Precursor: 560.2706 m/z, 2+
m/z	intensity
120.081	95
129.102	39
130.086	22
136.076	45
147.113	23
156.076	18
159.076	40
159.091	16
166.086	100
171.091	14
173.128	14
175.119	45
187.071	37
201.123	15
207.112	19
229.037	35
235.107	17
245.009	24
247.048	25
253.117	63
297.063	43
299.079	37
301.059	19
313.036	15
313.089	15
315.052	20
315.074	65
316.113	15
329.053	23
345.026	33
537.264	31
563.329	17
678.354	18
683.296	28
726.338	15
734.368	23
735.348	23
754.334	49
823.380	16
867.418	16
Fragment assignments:
166.086  y1+
253.117  y2+
201.123  b2+
683.296  b6+
754.334  b7+
867.418  b8+
235.107  y2-H2O+
173.128  a2+
726.338  a7+
120.081  immonium F
Peptide: LSSHEEALSF (confidence 99%)
Calculated mass: 1118.5244 Da | Backbone bonds with an ion: 5 of 9 | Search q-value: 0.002 | Source protein: Tyrosine-protein kinase JAK1 (JAK1, P23458) | Neutral mass: 1118.527 Da | Order not fixed by the main ion series: L1-S2, S3-E6

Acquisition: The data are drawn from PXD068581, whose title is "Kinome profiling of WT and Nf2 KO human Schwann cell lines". organism=Homo sapiens. The sample: strain: hTERT ipn02.3 2lambda Schwann cell line; material: cultured Schwann cells; genotype: NF2 knockout; clone: NF2 knockout clone 3; medium: DMEM with 10% fetal bovine serum; extract: multiplexed kinase inhibitor bead (MIB) enrichment. Proteolysis: trypsin. Instrument: Q Exactive HF; fragmentation: HCD.